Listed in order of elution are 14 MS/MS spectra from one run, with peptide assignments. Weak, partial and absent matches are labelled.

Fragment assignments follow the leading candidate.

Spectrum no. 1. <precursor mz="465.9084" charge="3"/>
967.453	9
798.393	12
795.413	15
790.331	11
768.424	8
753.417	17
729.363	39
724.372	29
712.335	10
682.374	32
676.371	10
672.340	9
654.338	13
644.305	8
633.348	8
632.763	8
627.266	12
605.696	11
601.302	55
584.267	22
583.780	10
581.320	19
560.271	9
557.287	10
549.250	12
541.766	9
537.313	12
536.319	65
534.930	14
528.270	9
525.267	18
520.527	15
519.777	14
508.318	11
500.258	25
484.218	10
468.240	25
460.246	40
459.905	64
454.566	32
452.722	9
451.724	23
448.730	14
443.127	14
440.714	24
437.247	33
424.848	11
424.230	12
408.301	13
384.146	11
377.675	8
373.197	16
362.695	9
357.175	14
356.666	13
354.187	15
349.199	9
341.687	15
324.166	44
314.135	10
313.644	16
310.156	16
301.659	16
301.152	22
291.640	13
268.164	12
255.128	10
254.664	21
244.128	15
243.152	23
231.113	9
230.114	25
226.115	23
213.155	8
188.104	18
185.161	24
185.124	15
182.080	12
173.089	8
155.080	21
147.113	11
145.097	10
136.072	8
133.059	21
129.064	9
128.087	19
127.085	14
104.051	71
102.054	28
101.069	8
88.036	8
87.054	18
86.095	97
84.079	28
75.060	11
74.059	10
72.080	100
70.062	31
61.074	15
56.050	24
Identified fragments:
y1+: 133.059
y2+: 230.114
y4+: 500.258
y5+: 601.302
y5++: 301.152
y6+: 672.340
y7+: 729.363
b3+: 324.166
b4+: 437.247
b5+: 536.319
b7+: 724.372
b7++: 362.695
b8+: 795.413
b9++: 448.730
y5-NH3+: 584.267
y6-H2O+: 654.338
y7-NH3+: 712.335
y7-NH3++: 356.666
y10-NH3++: 528.270
a5+: 508.318
prec-H2O+++: 459.905
internal GA-CO: 101.069
internal GA: 129.064
internal AT-CO: 145.097
internal AT-H2O: 155.080
internal AT: 173.089
immonium P: 70.062
immonium V: 72.080
immonium T: 74.059
immonium L/I: 86.095
immonium N: 87.054
immonium M: 104.051
Best candidate: SHVIVMGATNRPN, probability 99%
PTMs: none
Calculated mass: 1394.7089 Da
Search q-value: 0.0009
From protein: Cell division cycle protein 48-like protein (L484_014570, W9RIC2)
Neutral mass: 1394.703 Da
Termini: one end was not made by the enzyme
Order not shown by the fragments: S1-V3, N10-R11

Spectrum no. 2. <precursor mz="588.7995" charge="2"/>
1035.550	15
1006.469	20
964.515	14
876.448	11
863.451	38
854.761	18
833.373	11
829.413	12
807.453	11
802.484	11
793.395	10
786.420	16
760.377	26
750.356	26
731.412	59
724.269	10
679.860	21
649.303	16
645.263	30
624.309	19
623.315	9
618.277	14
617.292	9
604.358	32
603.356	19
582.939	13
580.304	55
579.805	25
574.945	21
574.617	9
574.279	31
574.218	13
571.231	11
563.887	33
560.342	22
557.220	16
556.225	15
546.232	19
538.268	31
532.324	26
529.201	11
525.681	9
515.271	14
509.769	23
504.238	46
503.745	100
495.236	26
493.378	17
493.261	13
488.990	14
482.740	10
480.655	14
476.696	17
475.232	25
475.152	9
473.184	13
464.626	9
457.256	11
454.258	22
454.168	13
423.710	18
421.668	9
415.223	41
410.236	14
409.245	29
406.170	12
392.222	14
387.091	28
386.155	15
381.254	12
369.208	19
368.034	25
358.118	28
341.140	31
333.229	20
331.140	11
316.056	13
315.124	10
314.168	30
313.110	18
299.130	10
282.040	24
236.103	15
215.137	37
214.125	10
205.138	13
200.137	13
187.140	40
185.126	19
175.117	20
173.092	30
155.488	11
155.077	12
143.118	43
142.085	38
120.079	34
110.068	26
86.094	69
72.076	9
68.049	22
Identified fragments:
y1+: 175.117
y4+: 532.324
y5+: 603.356
y7+: 731.412
y9+: 1006.469
y9++: 503.745
b3+: 331.140
b6+: 574.218
b7+: 645.263
y8-NH3+: 829.413
a2+: 143.118
a6+: 546.232
immonium L/I: 86.094
immonium F: 120.079
Best candidate: AVC(+57.02)DGAAPIFR, probability 90%
PTMs: carbamidomethylation on C3
Calculated mass: 1175.5757 Da
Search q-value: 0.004
From protein: Thioredoxin reductase 2 (L484_007054, W9RKP0)
Neutral mass: 1175.584 Da
Termini: one end was not made by the enzyme
Order not shown by the fragments: A1-V2, G5-A6, P8-F10

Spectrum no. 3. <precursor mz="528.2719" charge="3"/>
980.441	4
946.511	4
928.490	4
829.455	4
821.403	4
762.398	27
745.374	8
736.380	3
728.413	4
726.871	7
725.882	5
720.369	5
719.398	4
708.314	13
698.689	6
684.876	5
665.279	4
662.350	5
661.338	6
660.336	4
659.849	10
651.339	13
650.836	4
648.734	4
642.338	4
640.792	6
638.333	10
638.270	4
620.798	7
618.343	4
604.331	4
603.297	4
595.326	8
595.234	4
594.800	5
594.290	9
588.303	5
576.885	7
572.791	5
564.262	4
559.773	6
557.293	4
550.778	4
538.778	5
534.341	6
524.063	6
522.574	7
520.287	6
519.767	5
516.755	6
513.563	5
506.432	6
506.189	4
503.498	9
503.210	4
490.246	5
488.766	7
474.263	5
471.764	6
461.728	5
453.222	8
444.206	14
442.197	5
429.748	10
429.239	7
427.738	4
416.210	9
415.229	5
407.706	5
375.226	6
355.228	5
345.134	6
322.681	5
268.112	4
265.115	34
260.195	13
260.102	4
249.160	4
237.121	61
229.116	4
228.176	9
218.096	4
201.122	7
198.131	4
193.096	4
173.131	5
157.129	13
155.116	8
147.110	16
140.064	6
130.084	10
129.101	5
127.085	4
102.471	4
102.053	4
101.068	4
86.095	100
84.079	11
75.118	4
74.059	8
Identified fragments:
y1+: 147.110
y1++: 74.059
y2+: 260.195
y3+: 375.226
y4+: 490.246
y5+: 661.338
y6+: 762.398
y8+: 946.511
y10++: 559.773
y11++: 603.297
y12++: 659.849
b2+: 265.115
b7+: 708.314
b8+: 821.403
y1-H2O+: 129.101
y1-NH3+: 130.084
y6-NH3+: 745.374
y7-H2O++: 429.239
y8-H2O+: 928.490
y10-H2O++: 550.778
y11-H2O++: 594.290
y12-H2O++: 650.836
y12-NH3++: 651.339
a2+: 237.121
internal IS: 201.122
internal DI: 229.116
immonium K-NH3: 84.079
immonium L/I: 86.095
Best candidate: TYISGDALTK(+43.01)DDIK, probability 90%
PTMs: carbamylation on K10
Calculated mass: 1581.7886 Da
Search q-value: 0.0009
From protein: Elongation factor 1-beta 1 (L484_022530, W9R533)
Neutral mass: 1581.794 Da
Order not shown by the fragments: T1-Y2, G5-D6

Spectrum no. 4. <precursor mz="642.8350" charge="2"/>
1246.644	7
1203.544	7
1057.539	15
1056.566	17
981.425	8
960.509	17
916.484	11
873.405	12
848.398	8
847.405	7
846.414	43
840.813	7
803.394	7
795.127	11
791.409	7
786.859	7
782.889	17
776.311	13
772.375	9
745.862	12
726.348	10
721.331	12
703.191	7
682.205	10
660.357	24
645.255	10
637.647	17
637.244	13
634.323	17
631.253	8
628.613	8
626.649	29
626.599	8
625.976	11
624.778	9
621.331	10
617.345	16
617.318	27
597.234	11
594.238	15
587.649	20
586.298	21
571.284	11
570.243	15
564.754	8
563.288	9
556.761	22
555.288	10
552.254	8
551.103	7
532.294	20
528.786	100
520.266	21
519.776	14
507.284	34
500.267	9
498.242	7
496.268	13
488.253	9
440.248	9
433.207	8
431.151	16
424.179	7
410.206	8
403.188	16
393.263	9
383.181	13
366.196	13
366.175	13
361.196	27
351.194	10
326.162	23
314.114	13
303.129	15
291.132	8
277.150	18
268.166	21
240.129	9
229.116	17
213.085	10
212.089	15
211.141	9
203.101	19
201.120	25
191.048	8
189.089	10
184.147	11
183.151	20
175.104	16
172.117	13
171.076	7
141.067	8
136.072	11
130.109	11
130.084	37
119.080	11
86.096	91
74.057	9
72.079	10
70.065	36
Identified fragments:
y2+: 361.196
y3+: 532.294
y5+: 660.357
y7+: 846.414
y9+: 1056.566
y9++: 528.786
y10++: 586.298
b2+: 229.116
b5+: 496.268
y6-NH3+: 772.375
y9-H2O++: 519.776
y9-NH3++: 520.266
a2+: 201.120
prec-NH3++: 634.323
internal PLG: 268.166
immonium P: 70.065
immonium L/I: 86.096
Best candidate: IDPLGEGAK(+43.01)WR, probability 90%
PTMs: carbamylation on K9
Calculated mass: 1283.6622 Da
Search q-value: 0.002
Neutral mass: 1283.655 Da
Order not shown by the fragments: P3-L4, G7-A8, W10-R11

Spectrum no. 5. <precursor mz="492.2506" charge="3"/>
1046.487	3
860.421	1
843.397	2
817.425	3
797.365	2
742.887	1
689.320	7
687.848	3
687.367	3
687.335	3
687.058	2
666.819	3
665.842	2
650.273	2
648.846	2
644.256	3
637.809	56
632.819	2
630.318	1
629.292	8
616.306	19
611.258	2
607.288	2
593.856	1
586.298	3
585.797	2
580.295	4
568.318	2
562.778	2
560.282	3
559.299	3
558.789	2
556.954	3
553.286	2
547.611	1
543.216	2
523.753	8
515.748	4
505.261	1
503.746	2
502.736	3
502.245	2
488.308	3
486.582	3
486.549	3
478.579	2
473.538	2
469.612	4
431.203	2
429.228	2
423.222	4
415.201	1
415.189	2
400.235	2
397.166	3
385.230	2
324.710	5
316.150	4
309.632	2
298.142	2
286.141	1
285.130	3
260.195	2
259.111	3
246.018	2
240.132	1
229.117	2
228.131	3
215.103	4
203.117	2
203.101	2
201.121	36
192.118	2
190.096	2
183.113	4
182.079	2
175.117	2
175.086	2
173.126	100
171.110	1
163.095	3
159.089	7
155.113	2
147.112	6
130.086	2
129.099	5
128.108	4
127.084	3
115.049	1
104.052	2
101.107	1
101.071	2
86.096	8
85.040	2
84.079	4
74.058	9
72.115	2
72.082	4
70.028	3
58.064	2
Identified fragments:
y1+: 147.112
y3+: 423.222
y4+: 560.282
y5+: 689.320
y6+: 860.421
y7+: 1046.487
y7++: 523.753
y8++: 580.295
y9++: 637.809
y10++: 687.335
b2+: 201.121
b3+: 316.150
b4+: 429.228
y1-NH3+: 130.086
y6-NH3+: 843.397
y9-NH3++: 629.292
b2-H2O+: 183.113
b3-H2O+: 298.142
a2+: 173.126
internal VD: 215.103
internal DL: 229.117
internal HF: 285.130
internal EHFE: 543.216
internal DLWK(+43.01): 586.298
immonium V: 72.082
immonium K-NH3: 84.079
immonium L/I: 86.096
immonium K: 101.107
immonium W: 159.089
Best candidate: TVDLWK(+43.01)EHFEK, probability 90%
PTMs: carbamylation on K6
Calculated mass: 1473.7252 Da
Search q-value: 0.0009
From protein: Thioredoxin H-type 1 (L484_021898, W9S3Z3)
Neutral mass: 1473.730 Da
Order not shown by the fragments: F9-E10

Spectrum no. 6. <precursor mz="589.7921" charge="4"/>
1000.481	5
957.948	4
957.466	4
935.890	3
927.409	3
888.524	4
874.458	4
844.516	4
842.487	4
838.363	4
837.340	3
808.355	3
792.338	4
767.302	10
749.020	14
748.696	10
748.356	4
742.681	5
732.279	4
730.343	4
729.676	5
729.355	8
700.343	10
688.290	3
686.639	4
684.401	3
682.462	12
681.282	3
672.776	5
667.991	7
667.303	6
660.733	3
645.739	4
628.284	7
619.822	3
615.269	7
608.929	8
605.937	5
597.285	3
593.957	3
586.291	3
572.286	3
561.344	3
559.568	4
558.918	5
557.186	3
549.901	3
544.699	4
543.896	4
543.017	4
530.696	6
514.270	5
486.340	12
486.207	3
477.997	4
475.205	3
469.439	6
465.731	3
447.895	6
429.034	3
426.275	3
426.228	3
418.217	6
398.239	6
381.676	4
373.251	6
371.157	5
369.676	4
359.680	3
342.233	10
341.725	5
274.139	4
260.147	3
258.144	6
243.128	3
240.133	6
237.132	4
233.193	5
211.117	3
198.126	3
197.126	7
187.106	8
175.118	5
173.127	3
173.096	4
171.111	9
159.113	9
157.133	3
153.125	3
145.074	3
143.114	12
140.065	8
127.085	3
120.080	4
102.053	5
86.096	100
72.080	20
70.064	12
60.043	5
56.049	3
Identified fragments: none made
Best candidate: unidentified
Neutral mass: 2355.139 Da

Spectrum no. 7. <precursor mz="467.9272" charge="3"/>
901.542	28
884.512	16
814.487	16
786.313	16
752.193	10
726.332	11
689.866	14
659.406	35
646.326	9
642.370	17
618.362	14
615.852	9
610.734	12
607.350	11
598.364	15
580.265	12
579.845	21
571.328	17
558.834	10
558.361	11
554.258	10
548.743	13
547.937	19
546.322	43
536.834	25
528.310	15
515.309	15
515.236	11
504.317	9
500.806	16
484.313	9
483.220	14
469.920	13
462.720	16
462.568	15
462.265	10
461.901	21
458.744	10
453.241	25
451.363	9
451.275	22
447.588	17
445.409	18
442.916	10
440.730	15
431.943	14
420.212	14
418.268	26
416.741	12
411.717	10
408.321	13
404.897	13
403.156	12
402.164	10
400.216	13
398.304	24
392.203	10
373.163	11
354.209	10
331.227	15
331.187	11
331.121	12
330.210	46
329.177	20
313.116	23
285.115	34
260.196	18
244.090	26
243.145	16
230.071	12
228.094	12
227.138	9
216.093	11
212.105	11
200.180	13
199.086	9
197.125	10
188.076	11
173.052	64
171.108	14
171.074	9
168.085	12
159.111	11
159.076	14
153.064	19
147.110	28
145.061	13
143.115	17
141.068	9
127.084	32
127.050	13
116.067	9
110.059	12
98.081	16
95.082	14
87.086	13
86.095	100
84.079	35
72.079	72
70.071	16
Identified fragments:
y2+: 260.196
y4+: 418.268
y5+: 546.322
y6+: 659.406
y6++: 330.210
y8+: 901.542
y8++: 451.275
y9++: 500.806
y11++: 579.845
b2+: 173.052
b3+: 244.090
b4+: 331.121
b5+: 402.164
y5-H2O+: 528.310
y6-NH3+: 642.370
y8-NH3+: 884.512
y11-NH3++: 571.328
b4-H2O+: 313.116
b6-H2O+: 483.220
b7-H2O+: 554.258
b8-NH3+: 726.332
b9-NH3++: 420.212
a2+: 145.061
internal LQSA: 400.216
immonium V: 72.079
immonium K-NH3: 84.079
immonium L/I: 86.095
Best candidate: GDASAVAK(+43.01)LQSAIK, probability 90%
PTMs: carbamylation on K8
Calculated mass: 1400.7623 Da
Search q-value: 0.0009
From protein: Superoxide dismutase (L484_011225, W9RUJ9)
Neutral mass: 1400.760 Da
Order not shown by the fragments: G1-D2, A7-K8, S11-A12, I13-K14

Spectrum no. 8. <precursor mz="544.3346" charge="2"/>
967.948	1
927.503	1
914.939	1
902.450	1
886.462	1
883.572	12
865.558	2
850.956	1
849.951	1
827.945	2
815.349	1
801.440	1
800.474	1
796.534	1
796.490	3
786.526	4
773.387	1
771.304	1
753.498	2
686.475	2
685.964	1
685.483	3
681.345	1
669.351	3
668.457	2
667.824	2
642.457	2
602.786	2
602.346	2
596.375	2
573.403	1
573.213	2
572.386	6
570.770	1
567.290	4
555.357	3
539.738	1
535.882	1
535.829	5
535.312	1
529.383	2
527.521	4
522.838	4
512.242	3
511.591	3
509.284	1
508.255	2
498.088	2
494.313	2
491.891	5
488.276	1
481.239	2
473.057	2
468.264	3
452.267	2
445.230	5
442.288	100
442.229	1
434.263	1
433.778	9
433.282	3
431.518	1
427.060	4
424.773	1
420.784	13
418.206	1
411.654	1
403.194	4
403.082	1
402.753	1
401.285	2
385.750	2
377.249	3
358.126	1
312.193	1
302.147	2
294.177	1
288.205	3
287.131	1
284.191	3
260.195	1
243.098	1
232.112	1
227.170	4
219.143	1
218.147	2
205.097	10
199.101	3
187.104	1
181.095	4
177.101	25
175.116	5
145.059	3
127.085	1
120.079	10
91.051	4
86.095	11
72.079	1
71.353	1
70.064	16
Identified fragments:
y1+: 175.116
y2+: 288.205
y3+: 401.285
y4+: 572.386
y5+: 685.483
y6+: 786.526
y7+: 883.572
y7++: 442.288
b2+: 205.097
b3+: 302.147
b4+: 403.194
b7+: 800.474
y4-NH3+: 555.357
y5-NH3+: 668.457
y7-H2O+: 865.558
y7-H2O++: 433.282
y7-NH3++: 433.778
a2+: 177.101
prec-NH3++: 535.829
internal PTI: 312.193
internal PTIK(+43.01)I: 596.375
immonium P: 70.064
immonium L/I: 86.095
immonium F: 120.079
Best candidate: GFPTIK(+43.01)ILR, probability 90%
PTMs: carbamylation on K6
Calculated mass: 1086.6550 Da
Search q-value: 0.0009
From protein: Protein disulfide-isomerase (L484_013361, W9R743)
Neutral mass: 1086.655 Da
Order not shown by the fragments: G1-F2

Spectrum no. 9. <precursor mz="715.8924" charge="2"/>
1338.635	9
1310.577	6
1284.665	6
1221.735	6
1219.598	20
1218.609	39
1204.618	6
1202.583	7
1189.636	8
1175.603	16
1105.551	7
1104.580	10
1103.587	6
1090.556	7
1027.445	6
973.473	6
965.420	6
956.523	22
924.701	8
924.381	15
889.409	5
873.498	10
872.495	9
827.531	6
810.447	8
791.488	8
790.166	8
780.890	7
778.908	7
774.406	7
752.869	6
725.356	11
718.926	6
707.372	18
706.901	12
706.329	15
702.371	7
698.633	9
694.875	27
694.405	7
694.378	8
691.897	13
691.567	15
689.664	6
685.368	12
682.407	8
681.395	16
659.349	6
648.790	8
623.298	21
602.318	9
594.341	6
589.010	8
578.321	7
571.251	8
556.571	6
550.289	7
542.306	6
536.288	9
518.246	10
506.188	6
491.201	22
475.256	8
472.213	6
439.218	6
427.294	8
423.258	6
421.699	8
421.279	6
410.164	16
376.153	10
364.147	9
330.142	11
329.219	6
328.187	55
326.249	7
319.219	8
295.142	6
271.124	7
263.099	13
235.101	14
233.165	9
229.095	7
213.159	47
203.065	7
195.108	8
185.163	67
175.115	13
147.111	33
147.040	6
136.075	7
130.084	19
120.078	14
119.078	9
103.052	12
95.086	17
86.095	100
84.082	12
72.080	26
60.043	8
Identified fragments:
y1+: 147.111
y3+: 423.258
y5+: 681.395
y7+: 956.523
y8+: 1103.587
y9+: 1218.609
y10++: 659.349
b2+: 213.159
b3+: 328.187
b4+: 475.256
b10+: 1284.665
a2+: 185.163
prec-NH3++: 707.372
immonium V: 72.080
immonium K-NH3: 84.082
immonium L/I: 86.095
immonium F: 120.078
immonium Y: 136.075
Best candidate: IVDFFQSK(+43.01)YLK, probability 85%; else anything else, probability 15%
PTMs: carbamylation on K8
Calculated mass: 1429.7606 Da
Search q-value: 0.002
Neutral mass: 1429.770 Da
Order not shown by the fragments: F5-Q6, S7-K8, Y9-L10

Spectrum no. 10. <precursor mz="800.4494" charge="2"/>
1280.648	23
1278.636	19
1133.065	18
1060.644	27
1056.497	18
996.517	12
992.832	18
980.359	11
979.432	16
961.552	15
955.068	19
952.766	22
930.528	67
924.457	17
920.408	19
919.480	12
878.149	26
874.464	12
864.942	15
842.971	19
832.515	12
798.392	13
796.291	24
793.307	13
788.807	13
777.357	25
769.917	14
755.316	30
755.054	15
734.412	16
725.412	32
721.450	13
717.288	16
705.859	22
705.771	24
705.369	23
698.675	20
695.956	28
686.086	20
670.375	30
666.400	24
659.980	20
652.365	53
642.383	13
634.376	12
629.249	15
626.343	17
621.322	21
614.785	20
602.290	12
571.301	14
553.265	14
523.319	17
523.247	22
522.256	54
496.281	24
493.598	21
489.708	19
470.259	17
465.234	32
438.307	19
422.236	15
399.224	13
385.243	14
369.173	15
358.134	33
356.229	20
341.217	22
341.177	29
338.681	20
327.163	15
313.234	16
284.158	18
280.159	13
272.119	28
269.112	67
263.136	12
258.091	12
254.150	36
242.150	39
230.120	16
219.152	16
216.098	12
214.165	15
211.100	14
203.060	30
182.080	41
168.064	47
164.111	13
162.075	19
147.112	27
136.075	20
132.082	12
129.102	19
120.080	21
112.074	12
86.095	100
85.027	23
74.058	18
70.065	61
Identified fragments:
y1+: 182.080
y2+: 269.112
y4+: 465.234
y5+: 522.256
y6+: 621.322
y7+: 734.412
y9+: 930.528
b3+: 242.150
b4+: 341.217
b5+: 470.259
b6+: 571.301
b7+: 670.375
b7-H2O+: 652.365
b11-H2O+: 1060.644
a7+: 642.383
internal VGP: 254.150
internal PVS: 284.158
internal LGVE: 399.224
immonium P: 70.065
immonium L/I: 86.095
immonium Y: 136.075
Best candidate: ALGVETVPVLVGPVSY, probability 99%
PTMs: none
Calculated mass: 1598.8920 Da
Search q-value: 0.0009
Neutral mass: 1598.884 Da
Termini: one end was not made by the enzyme
Order not shown by the fragments: A1-G3, P8-V9, P13-V14

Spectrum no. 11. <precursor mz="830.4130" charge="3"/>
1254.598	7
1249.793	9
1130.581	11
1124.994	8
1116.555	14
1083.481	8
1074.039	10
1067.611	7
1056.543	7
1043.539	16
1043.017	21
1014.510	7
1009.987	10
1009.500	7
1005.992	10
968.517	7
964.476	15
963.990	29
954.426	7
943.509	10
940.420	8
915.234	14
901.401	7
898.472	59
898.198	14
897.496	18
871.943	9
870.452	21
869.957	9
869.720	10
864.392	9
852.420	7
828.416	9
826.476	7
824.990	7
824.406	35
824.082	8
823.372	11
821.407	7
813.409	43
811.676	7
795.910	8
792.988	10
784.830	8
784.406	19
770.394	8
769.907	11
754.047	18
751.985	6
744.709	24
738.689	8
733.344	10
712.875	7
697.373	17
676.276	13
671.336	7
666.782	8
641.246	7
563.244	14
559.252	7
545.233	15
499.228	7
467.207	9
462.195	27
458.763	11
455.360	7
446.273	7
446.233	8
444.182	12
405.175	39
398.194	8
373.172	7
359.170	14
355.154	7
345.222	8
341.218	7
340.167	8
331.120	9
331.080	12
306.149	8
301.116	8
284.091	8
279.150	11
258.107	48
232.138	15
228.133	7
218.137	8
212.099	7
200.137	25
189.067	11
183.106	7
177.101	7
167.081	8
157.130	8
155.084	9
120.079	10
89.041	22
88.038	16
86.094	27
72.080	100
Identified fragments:
y2+: 232.138
y3+: 345.222
y4+: 446.273
y7+: 697.373
y8+: 784.406
y9+: 897.496
y10+: 968.517
y11+: 1067.611
y15++: 769.907
y16++: 813.409
y17++: 869.957
y18++: 898.472
y19++: 963.990
y20++: 1014.510
y21++: 1043.017
y22++: 1116.555
y22+++: 744.709
b2+: 258.107
b3+: 405.175
b4+: 462.195
b5+: 563.244
b8+: 864.392
y20-NH3++: 1005.992
b4-H2O+: 444.182
b5-H2O+: 545.233
b6-H2O+: 676.276
prec-H2O+++: 824.406
internal MG: 189.067
internal GLSD: 373.172
immonium V: 72.080
immonium L/I: 86.094
immonium D: 88.038
immonium F: 120.079
Best candidate: (+43.01)-DVFGTMGLSDQDIVALSGGHTLGR, probability 90%
PTMs: carbamylation on the N-terminus
Calculated mass: 2488.2016 Da
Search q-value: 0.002
Neutral mass: 2488.217 Da
Order not shown by the fragments: D1-V2, D10-I13, G18-H20, G23-R24

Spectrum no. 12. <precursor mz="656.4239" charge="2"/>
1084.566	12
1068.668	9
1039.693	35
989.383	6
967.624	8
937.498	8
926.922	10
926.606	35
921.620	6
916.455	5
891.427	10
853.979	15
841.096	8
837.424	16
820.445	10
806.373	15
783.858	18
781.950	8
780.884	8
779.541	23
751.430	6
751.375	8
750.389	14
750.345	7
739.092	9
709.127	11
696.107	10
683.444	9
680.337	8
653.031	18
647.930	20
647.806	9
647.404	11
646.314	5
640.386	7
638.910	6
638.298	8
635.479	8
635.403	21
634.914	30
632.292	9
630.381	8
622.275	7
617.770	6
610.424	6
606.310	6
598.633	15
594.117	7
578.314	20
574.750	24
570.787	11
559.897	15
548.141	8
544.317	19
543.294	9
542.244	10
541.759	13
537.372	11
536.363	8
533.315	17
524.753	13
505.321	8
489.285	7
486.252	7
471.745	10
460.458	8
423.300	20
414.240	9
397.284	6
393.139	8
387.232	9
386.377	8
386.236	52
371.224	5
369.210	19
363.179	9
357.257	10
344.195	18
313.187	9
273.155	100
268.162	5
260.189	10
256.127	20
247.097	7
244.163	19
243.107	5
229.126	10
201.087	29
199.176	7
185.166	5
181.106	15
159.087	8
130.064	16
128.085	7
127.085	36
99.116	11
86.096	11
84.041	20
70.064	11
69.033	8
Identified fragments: none made
Best candidate: none found
Neutral mass: 1310.833 Da

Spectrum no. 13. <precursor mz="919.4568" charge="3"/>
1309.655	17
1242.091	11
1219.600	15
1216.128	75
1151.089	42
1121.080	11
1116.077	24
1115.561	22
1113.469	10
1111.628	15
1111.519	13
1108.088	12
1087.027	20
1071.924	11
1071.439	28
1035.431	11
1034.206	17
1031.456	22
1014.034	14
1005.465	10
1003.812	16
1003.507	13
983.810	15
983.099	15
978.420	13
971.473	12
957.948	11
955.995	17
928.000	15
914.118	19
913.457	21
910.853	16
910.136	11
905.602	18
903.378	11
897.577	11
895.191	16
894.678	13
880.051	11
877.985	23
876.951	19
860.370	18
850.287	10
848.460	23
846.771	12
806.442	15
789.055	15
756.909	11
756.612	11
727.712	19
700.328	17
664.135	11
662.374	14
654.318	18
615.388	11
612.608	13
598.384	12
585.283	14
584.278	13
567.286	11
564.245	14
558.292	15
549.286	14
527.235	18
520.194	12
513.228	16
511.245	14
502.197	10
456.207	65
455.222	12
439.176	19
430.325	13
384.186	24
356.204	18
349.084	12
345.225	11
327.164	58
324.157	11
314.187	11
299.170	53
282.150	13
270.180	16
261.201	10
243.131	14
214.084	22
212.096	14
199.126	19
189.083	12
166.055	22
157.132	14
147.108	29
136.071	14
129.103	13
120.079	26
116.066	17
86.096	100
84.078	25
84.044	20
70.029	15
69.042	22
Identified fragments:
y13++: 756.909
y17++: 955.995
y20++: 1115.561
y21++: 1151.089
b2+: 214.084
b3+: 327.164
b4+: 456.207
b5+: 527.235
b6+: 584.278
b9+: 903.378
b21++: 1111.519
y1-H2O+: 129.103
b4-NH3+: 439.176
b11-H2O+: 1113.469
a3+: 299.170
prec-H2O+++: 913.457
immonium E-H2O: 84.044
immonium L/I: 86.096
immonium F: 120.079
Best candidate: (+27.99)-NAIEAGFDGVEIHAAHGYLIDQFLK, probability 40%; else anything else, probability 60%
Neutral mass: 2755.349 Da

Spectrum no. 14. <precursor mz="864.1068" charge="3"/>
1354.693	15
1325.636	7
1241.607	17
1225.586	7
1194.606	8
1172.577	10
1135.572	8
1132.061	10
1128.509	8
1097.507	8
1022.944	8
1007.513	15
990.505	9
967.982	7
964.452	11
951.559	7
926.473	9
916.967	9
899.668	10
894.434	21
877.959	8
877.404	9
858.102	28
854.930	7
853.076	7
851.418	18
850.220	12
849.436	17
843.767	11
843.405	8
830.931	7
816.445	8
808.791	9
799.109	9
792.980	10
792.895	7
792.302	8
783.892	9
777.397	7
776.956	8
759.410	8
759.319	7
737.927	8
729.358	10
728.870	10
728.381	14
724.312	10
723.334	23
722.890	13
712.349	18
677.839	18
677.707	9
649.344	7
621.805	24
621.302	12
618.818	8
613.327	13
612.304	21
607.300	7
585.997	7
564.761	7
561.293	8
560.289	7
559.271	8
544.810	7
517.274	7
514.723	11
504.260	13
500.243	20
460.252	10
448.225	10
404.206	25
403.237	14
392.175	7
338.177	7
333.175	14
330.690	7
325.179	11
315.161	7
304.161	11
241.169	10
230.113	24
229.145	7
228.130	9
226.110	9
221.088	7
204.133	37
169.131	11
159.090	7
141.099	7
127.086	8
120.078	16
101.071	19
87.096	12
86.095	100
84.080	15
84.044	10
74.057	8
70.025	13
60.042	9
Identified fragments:
y2+: 204.133
y3+: 333.175
y7+: 723.334
y8+: 894.434
y9+: 1007.513
y9++: 504.260
y10+: 1135.572
y11++: 618.818
b4+: 500.243
b5+: 613.327
b8+: 926.473
b10+: 1128.509
b10++: 564.761
b11+: 1241.607
b11++: 621.302
b12+: 1354.693
b12++: 677.839
b13++: 728.381
y3-H2O+: 315.161
y8-NH3+: 877.404
y9-NH3+: 990.505
y13-H2O++: 722.890
b11-H2O++: 612.304
b14-NH3++: 783.892
prec-H2O+++: 858.102
immonium E-H2O: 84.044
immonium K-NH3: 84.080
immonium L/I: 86.095
immonium Q: 101.071
immonium F: 120.078
Best candidate: DDLRLPTDDSLLTQIK(+43.01)DGFAEGK, probability 90%
PTMs: carbamylation on K16
Calculated mass: 2589.2922 Da
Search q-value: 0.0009
From protein: Eukaryotic translation initiation factor 5A (L484_015229, W9S2P4)
Neutral mass: 2589.299 Da
Order not shown by the fragments: D1-R4, P6-D8, D9-S10, D17-A20, G22-K23

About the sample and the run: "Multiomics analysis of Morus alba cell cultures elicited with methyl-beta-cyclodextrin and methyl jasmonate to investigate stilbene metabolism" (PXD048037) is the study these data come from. Sample source (organism): Morus alba. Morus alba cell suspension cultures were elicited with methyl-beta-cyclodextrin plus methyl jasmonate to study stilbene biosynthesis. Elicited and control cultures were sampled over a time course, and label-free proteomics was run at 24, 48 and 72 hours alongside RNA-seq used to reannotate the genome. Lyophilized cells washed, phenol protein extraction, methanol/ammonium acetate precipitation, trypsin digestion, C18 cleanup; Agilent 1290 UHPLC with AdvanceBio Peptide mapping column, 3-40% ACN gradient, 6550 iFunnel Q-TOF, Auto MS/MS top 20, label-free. Recorded for this sample: material: suspension culture cells; extract: total protein, phenol extraction, tryptic digest. Proteins were proteolysed with trypsin. Spectra from 6550 iFunnel Q-TOF LC/MS, fragmentation method CID.